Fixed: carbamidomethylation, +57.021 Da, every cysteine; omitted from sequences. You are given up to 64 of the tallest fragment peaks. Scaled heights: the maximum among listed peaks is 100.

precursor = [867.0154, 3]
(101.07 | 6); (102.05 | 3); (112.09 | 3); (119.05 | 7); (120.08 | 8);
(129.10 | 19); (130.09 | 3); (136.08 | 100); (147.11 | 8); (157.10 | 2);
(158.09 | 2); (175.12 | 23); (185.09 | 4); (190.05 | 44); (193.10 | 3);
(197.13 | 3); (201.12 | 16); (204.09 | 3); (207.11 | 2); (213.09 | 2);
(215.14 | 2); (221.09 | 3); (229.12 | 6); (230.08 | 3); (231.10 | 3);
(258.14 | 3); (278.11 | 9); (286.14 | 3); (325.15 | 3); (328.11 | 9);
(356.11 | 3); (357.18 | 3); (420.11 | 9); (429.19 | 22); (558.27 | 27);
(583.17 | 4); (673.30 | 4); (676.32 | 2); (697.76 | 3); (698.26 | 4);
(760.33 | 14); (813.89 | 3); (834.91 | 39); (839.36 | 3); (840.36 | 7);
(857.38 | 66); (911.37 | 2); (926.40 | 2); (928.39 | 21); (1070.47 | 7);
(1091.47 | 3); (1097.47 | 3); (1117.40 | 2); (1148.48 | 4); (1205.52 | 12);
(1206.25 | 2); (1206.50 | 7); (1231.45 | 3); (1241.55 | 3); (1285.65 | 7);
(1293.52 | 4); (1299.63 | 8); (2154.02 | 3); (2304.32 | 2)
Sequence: [Acetyl]-M[Oxidation]DDYKYQDNYGGYAPSDGYYR (0.99)
Mods: acetylation on the N-terminus and oxidation on M1
Theoretical neutral mass: 2598.0281 Da
Explained intensity: 63%
From protein: Synaptic vesicle glycoprotein 2B (SV2B, Q7L1I2)
Residues: 1-21
Order not fixed by the main ion series: K5-D8, Y13-A14, G18-Y20
Peaks accounted for:
(101.07 | 6) = imm(Q); (102.05 | 3) = ?; (112.09 | 3) = imm(R-NH3); (119.05 | 7) = ?; (120.08 | 8) = ?;
(129.10 | 19) = ?; (130.09 | 3) = ?; (136.08 | 100) = imm(Y); (147.11 | 8) = ?; (157.10 | 2) = int. PS-CO;
(158.09 | 2) = y1-NH3; (175.12 | 23) = y1; (185.09 | 4) = int. PS; (190.05 | 44) = b1; (193.10 | 3) = int. YG-CO;
(197.13 | 3) = ?; (201.12 | 16) = ?; (204.09 | 3) = ?; (207.11 | 2) = ?; (213.09 | 2) = ?;
(215.14 | 2) = ?; (221.09 | 3) = int. YG; (229.12 | 6) = ?; (230.08 | 3) = int. DN; (231.10 | 3) = ?;
(258.14 | 3) = ?; (278.11 | 9) = int. NY; (286.14 | 3) = ?; (325.15 | 3) = ?; (328.11 | 9) = ?;
(356.11 | 3) = ?; (357.18 | 3) = ?; (420.11 | 9) = b3; (429.19 | 22) = y7++; (558.27 | 27) = y4;
(583.17 | 4) = b4; (673.30 | 4) = y5; (676.32 | 2) = ?; (697.76 | 3) = b10++; (698.26 | 4) = b10++ isotope;
(760.33 | 14) = y6; (813.89 | 3) = ?; (834.91 | 39) = ?; (839.36 | 3) = y7-H2O; (840.36 | 7) = y7-NH3;
(857.38 | 66) = y7; (911.37 | 2) = ?; (926.40 | 2) = ?; (928.39 | 21) = ?; (1070.47 | 7) = ?;
(1091.47 | 3) = y9; (1097.47 | 3) = ?; (1117.40 | 2) = b8; (1148.48 | 4) = ?; (1205.52 | 12) = y11;
(1206.25 | 2) = ?; (1206.50 | 7) = ?; (1231.45 | 3) = b9; (1241.55 | 3) = ?; (1285.65 | 7) = ?;
(1293.52 | 4) = ?; (1299.63 | 8) = ?; (2154.02 | 3) = ?; (2304.32 | 2) = ?

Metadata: This sample is of Homo sapiens origin. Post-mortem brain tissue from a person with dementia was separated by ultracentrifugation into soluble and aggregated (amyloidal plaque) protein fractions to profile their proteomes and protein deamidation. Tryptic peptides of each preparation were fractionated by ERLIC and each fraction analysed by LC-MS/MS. The sample: run type: fraction series; material: post-mortem brain tissue; clinical group: dementia; fraction: ERLIC fraction 13. Peptides were generated by digestion with trypsin. Dissociation method: HCD.